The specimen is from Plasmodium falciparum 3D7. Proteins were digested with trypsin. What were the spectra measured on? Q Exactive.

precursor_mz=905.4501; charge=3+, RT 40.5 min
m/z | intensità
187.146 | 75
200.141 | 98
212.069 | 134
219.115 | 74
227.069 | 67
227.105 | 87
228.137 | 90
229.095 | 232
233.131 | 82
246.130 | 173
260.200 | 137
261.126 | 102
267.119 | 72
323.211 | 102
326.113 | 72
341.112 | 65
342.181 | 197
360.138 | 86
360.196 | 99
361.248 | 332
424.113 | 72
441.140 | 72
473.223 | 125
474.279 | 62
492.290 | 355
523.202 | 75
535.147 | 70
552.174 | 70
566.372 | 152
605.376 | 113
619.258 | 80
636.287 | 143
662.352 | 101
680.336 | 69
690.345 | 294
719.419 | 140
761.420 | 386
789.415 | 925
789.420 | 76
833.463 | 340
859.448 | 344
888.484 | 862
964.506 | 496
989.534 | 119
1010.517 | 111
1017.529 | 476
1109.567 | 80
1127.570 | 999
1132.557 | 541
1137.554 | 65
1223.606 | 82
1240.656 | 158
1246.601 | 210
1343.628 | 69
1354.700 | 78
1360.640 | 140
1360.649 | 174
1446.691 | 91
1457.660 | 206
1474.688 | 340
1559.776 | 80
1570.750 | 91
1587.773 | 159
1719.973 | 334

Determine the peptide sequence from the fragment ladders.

In neutral form, the 3+ precursor at m/z 905.4501 has a mass of 2713.328 Da.

The y series goes from the C-terminus, and its starting value is water plus a proton (19.018):
y2 260.200: +241.182 = possibly K + L/I
y3 361.248: +101.048 = T
y4 492.290: +131.042 = M
y5 605.376: +113.086 = L/I
y6 719.419: +114.043 = N
y7 833.463: +114.044 = N
y8 964.506: +131.043 = M
y9 1127.570: +163.064 = Y
y10 1240.656: +113.086 = L/I
y11 1354.700: +114.044 = N
Subtract the last y ion from the whole peptide (MH+): 1359.64 = a gap that this step does not resolve

With a proton (1.007) as the starting point, the b ladder from the N-terminus reads:
b(n) 690.345: +689.338 = a gap that this step does not resolve
b(n) 789.415: +99.070 = V
b(n) 888.484: +99.069 = V
b(n) 1017.529: +129.045 = E
b(n) 1132.557: +115.028 = D
b(n) 1246.601: +114.044 = N
b(n) 1360.640: +114.039 = N
b(n) 1474.688: +114.048 = N
b(n) 1587.773: +113.085 = L/I

Together the steps give <689.338>VVEDNNNLYMNNLMT<241.182>, with each open stretch written as its mass. Read L as L or I.

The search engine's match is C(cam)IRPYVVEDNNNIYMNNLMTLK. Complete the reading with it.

- C(cam)IRPY: calculated 689.332, observed 689.338
- LK: calculated 241.179, observed 241.182
Whole peptide: calculated 2713.303 Da, measured 2713.328.

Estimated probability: 90%
Peak labels:
| m/z | ion |
|---|---|
| 200.141 | NI-CO internal |
| 228.137 | NI internal |
| 229.095 | NN internal |
| 233.131 | PY-CO internal |
| 246.130 | a2 |
| 260.200 | y2 |
| 261.126 | PY internal |
| 342.181 | NNI internal |
| 360.138 | MNN internal |
| 360.196 | PYV internal |
| 361.248 | y3 |
| 473.223 | MNNL internal |
| 474.279 | y4-H2O |
| 492.290 | y4 |
| 523.202 | YMNN internal |
| 605.376 | y5 |
| 662.352 | a5 |
| 690.345 | b5 |
| 719.419 | y6 |
| 761.420 | a6 |
| 789.415 | b6 |
| 833.463 | y7 |
| 888.484 | b7 |
| 964.506 | y8 |
| 989.534 | a8 |
| 1017.529 | b8 |
| 1109.567 | y9-H2O |
| 1127.570 | y9 |
| 1132.557 | b9 |
| 1240.656 | y10 |
| 1246.601 | b10 |
| 1343.628 | b11-NH3 |
| 1354.700 | y11 |
| 1360.640 | b11 |
| 1446.691 | a12 |
| 1457.660 | b12-NH3 |
| 1474.688 | b12 |
| 1559.776 | a13 |
| 1570.750 | b13-NH3 |
| 1587.773 | b13 |